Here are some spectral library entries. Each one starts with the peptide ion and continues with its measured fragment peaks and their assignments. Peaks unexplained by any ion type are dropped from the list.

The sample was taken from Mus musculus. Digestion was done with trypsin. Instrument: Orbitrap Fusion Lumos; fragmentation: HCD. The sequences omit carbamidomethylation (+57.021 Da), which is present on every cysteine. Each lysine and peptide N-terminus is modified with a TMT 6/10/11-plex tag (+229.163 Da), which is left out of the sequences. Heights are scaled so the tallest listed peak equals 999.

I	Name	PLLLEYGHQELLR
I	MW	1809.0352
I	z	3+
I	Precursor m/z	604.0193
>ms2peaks
- 136.075=371 immonium Y
- 158.092=38 y1-17
- 167.092=63 internal-GH-28
- 175.119=263 y1
- 195.087=97 internal-GH
- 199.180=40 internal-LL-28
- 227.175=30 internal-LL
- 230.170=294 whole tag
- 243.133=40 internal-LE
- 258.108=56 internal-QE
- 266.124=51 internal-HQ
- 271.176=69 y2-17
- 288.203=39 y2
- 323.146=40 internal-GHQ
- 358.150=31 internal-YGH
- 371.192=65 internal-QEL
- 384.261=27 y3-17
- 398.227=177 y6^2
- 401.287=113 y3
- 412.312=164 a2
- 418.224=43 y7-17^2
- 426.738=52 y7^2
- 440.307=578 b2
- 452.189=30 internal-GHQE
- 486.208=29 internal-YGHQ
- 512.320=37 y4-18
- 525.396=112 a3
- 530.330=211 y4
- 553.391=999 b3
- 576.834=37 b8^2
- 598.343=21 precursor-17^3
- 638.480=51 a4
- 640.378=94 y5-18
- 640.864=48 b9^2
- 641.362=146 y5-17
- 658.388=619 y5
- 666.475=564 b4
- 705.385=65 b10^2
- 767.523=98 a5
- 778.420=23 y6-17
- 795.448=207 y6
- 795.518=708 b5
- 835.443=50 y7-17
- 852.468=482 y7
- 930.588=63 a6
- 958.581=157 b6
- 997.595=24 b7-18
- 998.502=23 y8-17
- 1015.531=330 y8
- 1015.603=353 b7
- 1126.562=68 y9-18
- 1144.575=266 y9
- 1152.657=23 b8
- 1239.646=22 y10-18
- 1257.657=134 y10
- 1370.744=71 y11
- 1483.825=27 y12
$$$$
Posterior probability: 99%